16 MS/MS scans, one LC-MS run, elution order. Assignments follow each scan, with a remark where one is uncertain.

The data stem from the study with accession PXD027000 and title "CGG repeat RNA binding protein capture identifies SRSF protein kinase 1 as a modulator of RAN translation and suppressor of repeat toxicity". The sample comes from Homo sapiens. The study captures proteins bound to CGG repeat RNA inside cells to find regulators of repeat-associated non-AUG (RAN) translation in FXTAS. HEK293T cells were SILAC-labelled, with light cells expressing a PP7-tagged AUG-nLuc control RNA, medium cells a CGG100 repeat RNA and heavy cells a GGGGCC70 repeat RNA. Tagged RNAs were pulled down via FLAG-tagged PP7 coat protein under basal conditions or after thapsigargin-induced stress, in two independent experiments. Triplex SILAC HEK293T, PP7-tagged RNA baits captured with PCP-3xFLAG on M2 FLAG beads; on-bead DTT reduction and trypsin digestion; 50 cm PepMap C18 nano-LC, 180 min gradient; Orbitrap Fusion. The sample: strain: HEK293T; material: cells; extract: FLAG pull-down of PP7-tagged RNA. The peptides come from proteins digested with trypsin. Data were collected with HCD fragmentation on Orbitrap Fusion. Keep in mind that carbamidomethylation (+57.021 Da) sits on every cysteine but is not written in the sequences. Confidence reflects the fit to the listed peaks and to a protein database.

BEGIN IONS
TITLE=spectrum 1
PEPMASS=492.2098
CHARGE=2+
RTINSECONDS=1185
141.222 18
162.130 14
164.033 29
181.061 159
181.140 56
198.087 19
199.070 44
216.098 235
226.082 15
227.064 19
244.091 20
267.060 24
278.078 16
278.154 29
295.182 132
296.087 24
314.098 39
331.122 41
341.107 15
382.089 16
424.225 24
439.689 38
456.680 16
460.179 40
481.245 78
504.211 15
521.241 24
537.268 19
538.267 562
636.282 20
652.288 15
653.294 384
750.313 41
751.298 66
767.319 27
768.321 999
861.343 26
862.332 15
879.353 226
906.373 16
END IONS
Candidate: SQDDGGENR(+6.02) [confident, 99%]
Chemical formula: C29[13C]6H56N14O19; Calculated monoisotopic mass: 982.4047 Da; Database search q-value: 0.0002; Taxon: Homo sapiens
Interpreted peaks: 181.140 is y1 | 198.087 is b2-H2O | 199.070 is b2-NH3 | 216.098 is b2 | 244.091 is internal QD | 278.154 is y2-NH3 | 295.182 is y2 | 314.098 is b3-NH3 | 331.122 is b3 | 424.225 is y3 | 439.689 is y8-H2O²⁺ | 481.245 is y4 | 521.241 is y5-NH3 | 538.267 is y5 | 653.294 is y6 | 750.313 is y7-H2O | 751.298 is y7-NH3 | 768.321 is y7 | 879.353 is y8-NH3

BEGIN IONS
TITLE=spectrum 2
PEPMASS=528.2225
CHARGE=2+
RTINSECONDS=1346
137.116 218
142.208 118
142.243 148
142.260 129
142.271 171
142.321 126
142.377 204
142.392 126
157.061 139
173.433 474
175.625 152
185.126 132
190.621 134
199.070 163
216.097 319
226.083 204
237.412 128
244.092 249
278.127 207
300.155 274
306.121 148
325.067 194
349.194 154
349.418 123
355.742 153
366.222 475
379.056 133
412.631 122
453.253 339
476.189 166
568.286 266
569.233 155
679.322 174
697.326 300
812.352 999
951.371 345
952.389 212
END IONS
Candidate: NEDEDSPNK(+8.01) [confident, 99%]
Chemical formula: C34[13C]6H62N10[15N]2O21; Calculated monoisotopic mass: 1054.4294 Da; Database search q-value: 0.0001; Taxon: Homo sapiens
Interpreted peaks: 137.116 is y1-H2O | 216.097 is a2 | 226.083 is b2-H2O | 244.092 is b2 | 349.194 is y3-NH3 | 366.222 is y3 | 453.253 is y4 | 568.286 is y5 | 679.322 is y6-H2O | 697.326 is y6 | 812.352 is y7

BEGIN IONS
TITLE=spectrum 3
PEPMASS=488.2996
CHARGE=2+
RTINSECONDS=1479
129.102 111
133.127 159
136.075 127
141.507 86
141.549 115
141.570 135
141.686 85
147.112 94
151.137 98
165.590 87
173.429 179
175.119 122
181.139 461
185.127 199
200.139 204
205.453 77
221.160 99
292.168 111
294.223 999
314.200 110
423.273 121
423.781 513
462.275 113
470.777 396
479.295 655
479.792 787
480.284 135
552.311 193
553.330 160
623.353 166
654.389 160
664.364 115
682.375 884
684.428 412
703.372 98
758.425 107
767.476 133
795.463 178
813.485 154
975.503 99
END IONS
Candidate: ER(+6.02)K(+4.03)EELR(+6.02) [confident, 99%]
Chemical formula: C27[13C]12H66[2H]4N14O14; Calculated monoisotopic mass: 974.5850 Da; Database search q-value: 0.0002
Interpreted peaks: 181.139 is y1 | 292.168 is b2 | 294.223 is y2 | 423.273 is y3 | 423.781 is y6²⁺ | 479.295 is parent-H2O²⁺ | 479.792 is parent-NH3²⁺ | 552.311 is y4 | 553.330 is b4 | 664.364 is b5-H2O | 682.375 is b5 | 684.428 is y5 | 795.463 is b6

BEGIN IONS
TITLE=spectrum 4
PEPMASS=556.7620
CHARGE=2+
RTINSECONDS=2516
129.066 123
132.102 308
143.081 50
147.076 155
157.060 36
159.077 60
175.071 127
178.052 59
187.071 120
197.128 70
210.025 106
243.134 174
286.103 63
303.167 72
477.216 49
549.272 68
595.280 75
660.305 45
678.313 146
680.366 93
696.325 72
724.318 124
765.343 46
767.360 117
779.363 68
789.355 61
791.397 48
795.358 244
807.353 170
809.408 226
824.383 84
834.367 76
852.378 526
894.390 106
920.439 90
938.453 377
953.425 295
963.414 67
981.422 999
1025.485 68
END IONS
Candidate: SSEER(+6.02)EAGEI [confident, 99%]
Chemical formula: C37[13C]6H71N13O21; Calculated monoisotopic mass: 1111.5089 Da; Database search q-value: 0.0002; Taxon: Homo sapiens
Interpreted peaks: 129.066 is internal AG | 132.102 is y1 | 147.076 is a2 | 157.060 is b2-H2O | 159.077 is internal GE-CO | 175.071 is b2 | 187.071 is internal GE | 243.134 is y2-H2O | 286.103 is b3-H2O | 595.280 is b5 | 680.366 is y6 | 696.325 is a6 | 724.318 is b6 | 767.360 is a7 | 791.397 is y7-H2O | 795.358 is b7 | 809.408 is y7 | 824.383 is a8 | 834.367 is b8-H2O | 852.378 is b8 | 920.439 is y8-H2O | 938.453 is y8 | 953.425 is a9 | 963.414 is b9-H2O | 981.422 is b9 | 1025.485 is y9

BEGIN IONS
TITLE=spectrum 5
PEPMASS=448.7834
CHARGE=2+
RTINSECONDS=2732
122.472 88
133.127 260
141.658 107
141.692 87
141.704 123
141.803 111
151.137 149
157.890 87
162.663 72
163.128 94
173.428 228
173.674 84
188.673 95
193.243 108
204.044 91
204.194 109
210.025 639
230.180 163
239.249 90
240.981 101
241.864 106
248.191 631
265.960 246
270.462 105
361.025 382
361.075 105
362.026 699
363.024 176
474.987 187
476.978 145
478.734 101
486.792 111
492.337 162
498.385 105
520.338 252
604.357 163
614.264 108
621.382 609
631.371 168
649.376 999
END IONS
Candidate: R(+6.02)PFLEPK(+4.03) [confident, 98%]
Chemical formula: C36[13C]6H63[2H]4N11O10; Calculated monoisotopic mass: 895.5525 Da; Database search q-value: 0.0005; Taxon: Homo sapiens
Interpreted peaks: 133.127 is y1-H2O | 151.137 is y1 | 230.180 is y2-H2O | 248.191 is y2 | 492.337 is a4 | 520.338 is b4 | 621.382 is a5 | 631.371 is b5-H2O | 649.376 is b5

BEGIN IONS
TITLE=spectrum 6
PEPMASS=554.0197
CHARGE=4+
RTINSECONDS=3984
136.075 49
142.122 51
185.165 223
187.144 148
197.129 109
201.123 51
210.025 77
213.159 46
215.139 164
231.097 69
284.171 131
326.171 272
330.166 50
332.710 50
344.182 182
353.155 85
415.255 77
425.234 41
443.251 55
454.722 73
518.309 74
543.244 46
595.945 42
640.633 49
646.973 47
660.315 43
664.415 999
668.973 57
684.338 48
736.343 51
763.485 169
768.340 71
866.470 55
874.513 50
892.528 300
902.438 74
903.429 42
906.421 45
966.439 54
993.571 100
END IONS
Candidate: no peptide assigned

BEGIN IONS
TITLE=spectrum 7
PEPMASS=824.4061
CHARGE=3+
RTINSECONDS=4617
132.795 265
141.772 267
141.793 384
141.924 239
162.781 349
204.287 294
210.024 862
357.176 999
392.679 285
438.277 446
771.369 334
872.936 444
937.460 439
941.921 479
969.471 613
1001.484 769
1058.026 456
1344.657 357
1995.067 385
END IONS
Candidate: VEQLGAEGNVEESQK(+4.03)VM(+15.99)DEVEK(+4.03) [tentative, 60%]
Interpreted peaks: 357.176 is b3 | 872.936 is y15²⁺ | 937.460 is y16²⁺ | 1001.484 is y18²⁺ | 1058.026 is y19²⁺

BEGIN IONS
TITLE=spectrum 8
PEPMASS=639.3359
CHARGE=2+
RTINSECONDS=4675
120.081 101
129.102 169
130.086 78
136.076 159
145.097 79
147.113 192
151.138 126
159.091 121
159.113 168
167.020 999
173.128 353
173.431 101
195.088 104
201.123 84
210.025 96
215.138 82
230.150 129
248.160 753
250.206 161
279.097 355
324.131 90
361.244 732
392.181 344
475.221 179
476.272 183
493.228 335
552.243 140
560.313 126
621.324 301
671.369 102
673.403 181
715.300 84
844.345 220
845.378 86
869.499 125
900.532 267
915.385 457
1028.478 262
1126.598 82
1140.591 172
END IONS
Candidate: HGEIDYEAIVK(+4.03) [confident, 99%]
Chemical formula: C57H84[2H]4N14O19; Calculated monoisotopic mass: 1276.6601 Da; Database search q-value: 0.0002; Taxon: Homo sapiens
Interpreted peaks: 136.076 is imm Y | 151.138 is y1 | 195.088 is b2 | 250.206 is y2 | 324.131 is b3 | 392.181 is internal IDY | 552.243 is b5 | 715.300 is b6 | 844.345 is b7 | 915.385 is b8 | 1028.478 is b9 | 1140.591 is y10

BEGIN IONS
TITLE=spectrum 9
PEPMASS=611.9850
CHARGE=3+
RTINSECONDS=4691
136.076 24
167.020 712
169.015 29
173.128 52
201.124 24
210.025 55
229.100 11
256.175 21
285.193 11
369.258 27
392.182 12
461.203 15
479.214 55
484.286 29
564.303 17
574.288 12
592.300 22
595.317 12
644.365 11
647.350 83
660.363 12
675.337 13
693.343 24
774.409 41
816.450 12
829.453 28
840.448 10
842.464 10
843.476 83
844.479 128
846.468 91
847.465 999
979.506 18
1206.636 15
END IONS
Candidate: TGQPMINLYTDR(+6.02)ETGK(+4.03) [fairly confident, 85%]
Chemical formula: C71[13C]6H122[2H]4N22O27S; Calculated monoisotopic mass: 1832.9336 Da; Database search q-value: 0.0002; Taxon: Homo sapiens
Interpreted peaks: 136.076 is imm Y | 660.363 is y11²⁺ | 774.409 is y13²⁺ | 816.450 is y7 | 979.506 is y8 | 1206.636 is y10

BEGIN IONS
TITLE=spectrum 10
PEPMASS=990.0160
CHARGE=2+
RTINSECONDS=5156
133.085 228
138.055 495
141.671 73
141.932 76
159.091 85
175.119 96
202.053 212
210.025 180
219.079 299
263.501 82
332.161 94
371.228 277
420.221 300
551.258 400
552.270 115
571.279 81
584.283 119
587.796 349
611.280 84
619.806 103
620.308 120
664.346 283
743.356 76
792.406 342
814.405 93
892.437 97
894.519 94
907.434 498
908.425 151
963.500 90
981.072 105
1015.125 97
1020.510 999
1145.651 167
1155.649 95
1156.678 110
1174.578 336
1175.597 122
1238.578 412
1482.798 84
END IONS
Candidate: SAQAQMRALLDQLM(+15.99)GTAR via the M+2 peak [leaning, 65%]
Interpreted peaks: 175.119 is y1 | 551.258 is y5 | 664.346 is y6 | 792.406 is y7 | 907.434 is y8 | 1020.510 is y9

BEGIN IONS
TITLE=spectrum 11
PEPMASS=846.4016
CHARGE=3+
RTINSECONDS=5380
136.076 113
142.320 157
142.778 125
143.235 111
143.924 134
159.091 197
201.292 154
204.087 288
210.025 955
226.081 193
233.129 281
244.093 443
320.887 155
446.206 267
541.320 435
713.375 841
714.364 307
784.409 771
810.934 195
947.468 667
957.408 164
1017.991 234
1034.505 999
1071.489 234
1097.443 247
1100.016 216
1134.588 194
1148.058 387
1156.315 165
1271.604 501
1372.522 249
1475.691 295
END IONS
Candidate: ENPYANAGK(+4.03)NPDEVSYAGDNFVR(+6.02) [fairly confident, 90%]
Chemical formula: C103[13C]6H155[2H]4N31O39; Calculated monoisotopic mass: 2536.1864 Da; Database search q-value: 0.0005; Taxon: Homo sapiens
Interpreted peaks: 136.076 is imm Y | 226.081 is b2-H2O | 244.093 is b2 | 446.206 is internal NPYA | 541.320 is y4 | 713.375 is y6 | 784.409 is y7 | 947.468 is y8 | 1034.505 is y9

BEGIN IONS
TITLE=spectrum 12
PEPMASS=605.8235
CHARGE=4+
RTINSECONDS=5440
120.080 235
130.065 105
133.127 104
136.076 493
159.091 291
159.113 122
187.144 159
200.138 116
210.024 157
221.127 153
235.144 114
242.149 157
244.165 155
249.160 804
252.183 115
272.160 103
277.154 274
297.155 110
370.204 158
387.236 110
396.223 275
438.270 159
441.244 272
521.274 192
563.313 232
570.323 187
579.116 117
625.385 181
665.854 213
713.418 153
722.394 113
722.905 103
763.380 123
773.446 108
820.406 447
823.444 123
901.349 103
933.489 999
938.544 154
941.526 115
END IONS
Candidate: K(+4.03)LGEMWNNLNDSEK(+4.03)QPYITK(+4.03) [leaning, 75%]
Interpreted peaks: 133.127 is y1-H2O | 136.076 is imm Y | 159.091 is imm W | 252.183 is y2 | 563.313 is b5 | 625.385 is y5 | 665.854 is y11²⁺ | 722.394 is y12²⁺ | 763.380 is y19³⁺

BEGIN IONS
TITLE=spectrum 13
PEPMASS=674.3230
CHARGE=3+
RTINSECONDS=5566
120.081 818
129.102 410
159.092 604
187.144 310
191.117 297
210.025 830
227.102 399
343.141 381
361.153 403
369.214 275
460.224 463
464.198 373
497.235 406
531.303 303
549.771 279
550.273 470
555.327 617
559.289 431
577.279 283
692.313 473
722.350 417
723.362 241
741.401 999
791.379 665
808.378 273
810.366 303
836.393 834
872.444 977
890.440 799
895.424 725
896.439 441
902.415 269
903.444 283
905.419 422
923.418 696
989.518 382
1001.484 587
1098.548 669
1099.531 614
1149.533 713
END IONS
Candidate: DNTR(+10.01)PGANSPEMWSEAIK(+8.01) [confident, 99%]
Chemical formula: C72[13C]12H131N19[15N]6O30S; Calculated monoisotopic mass: 2019.9439 Da; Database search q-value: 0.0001; Taxon: Homo sapiens
Interpreted peaks: 159.092 is imm W | 227.102 is internal PE | 497.235 is b4 | 549.771 is y9²⁺ | 555.327 is y5 | 722.350 is b7 | 741.401 is y6 | 836.393 is b8 | 872.444 is y7 | 895.424 is a9 | 896.439 is y16²⁺ | 905.419 is b9-H2O | 923.418 is b9 | 1001.484 is y8 | 1098.548 is y9 | 1149.533 is b11

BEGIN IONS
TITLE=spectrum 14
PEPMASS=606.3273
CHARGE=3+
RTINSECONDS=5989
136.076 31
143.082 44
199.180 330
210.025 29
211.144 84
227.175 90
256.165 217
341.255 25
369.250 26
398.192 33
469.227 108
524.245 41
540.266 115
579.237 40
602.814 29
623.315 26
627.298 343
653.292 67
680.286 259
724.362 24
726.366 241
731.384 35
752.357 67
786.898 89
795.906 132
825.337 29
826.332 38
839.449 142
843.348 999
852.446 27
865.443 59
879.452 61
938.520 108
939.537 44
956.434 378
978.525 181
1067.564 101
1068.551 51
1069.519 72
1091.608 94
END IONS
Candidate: LIEGLSHEVIVSAACGR(+6.02) [confident, 99%]
Chemical formula: C71[13C]6H131N23O25S; Calculated monoisotopic mass: 1815.9608 Da; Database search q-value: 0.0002; Taxon: Homo sapiens
Interpreted peaks: 143.082 is internal AA | 199.180 is a2 | 227.175 is b2 | 398.192 is y3 | 469.227 is y4 | 540.266 is y5 | 602.814 is y11²⁺ | 627.298 is y6 | 726.366 is y7 | 731.384 is y14²⁺ | 786.898 is y15-H2O²⁺ | 795.906 is y15²⁺ | 839.449 is y8 | 852.446 is y16²⁺ | 879.452 is b8 | 938.520 is y9 | 978.525 is b9 | 1067.564 is y10 | 1091.608 is b10

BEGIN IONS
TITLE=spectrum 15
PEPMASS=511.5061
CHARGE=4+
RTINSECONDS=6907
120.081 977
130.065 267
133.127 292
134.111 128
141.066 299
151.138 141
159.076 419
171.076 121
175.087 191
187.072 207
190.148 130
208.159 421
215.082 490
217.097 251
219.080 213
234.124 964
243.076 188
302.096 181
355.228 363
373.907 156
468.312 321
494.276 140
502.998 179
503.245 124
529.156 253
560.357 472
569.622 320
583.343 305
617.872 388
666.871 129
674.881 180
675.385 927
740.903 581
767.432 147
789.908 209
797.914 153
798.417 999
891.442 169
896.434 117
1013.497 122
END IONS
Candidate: NFGEDMDDER(+6.02)LK(+4.03)DLFGK(+4.03) [confident, 99%]
Chemical formula: C81[13C]6H125[2H]8N23O31S; Calculated monoisotopic mass: 2041.9962 Da; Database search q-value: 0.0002
Interpreted peaks: 120.081 is imm F | 133.127 is y1-H2O | 134.111 is y1-NH3 | 151.138 is y1 | 159.076 is internal GE-CO | 187.072 is internal GE | 190.148 is y2-H2O | 208.159 is y2 | 234.124 is a2 | 302.096 is internal GED | 355.228 is y3 | 373.907 is y9³⁺ | 468.312 is y4 | 494.276 is y12³⁺ | 560.357 is y9²⁺ | 583.343 is y5 | 617.872 is y10²⁺ | 666.871 is y11-NH3²⁺ | 675.385 is y11²⁺ | 740.903 is y12²⁺ | 789.908 is y13-NH3²⁺ | 798.417 is y13²⁺ | 891.442 is y15²⁺

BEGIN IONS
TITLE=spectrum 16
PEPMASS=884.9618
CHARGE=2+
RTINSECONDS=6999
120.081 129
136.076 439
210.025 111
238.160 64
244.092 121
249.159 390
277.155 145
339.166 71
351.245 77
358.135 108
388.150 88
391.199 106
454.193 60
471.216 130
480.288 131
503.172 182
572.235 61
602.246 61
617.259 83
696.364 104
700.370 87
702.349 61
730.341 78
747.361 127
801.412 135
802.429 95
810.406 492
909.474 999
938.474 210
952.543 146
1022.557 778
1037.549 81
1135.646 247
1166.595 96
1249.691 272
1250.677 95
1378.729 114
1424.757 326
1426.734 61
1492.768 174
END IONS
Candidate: YINENLIVNTDELGR(+6.02) [confident, 99%]
Chemical formula: C70[13C]6H123N21O27; Calculated monoisotopic mass: 1767.9099 Da; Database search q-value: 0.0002; Taxon: Homo sapiens
Interpreted peaks: 136.076 is imm Y | 238.160 is y2 | 244.092 is internal NE | 249.159 is a2 | 277.155 is b2 | 351.245 is y3 | 358.135 is internal NEN | 391.199 is b3 | 471.216 is internal INEN | 480.288 is y4 | 617.259 is b5-NH3 | 696.364 is y6 | 730.341 is b6-NH3 | 747.361 is b6 | 810.406 is y7 | 909.474 is y8 | 1022.557 is y9 | 1135.646 is y10 | 1249.691 is y11 | 1378.729 is y12 | 1492.768 is y13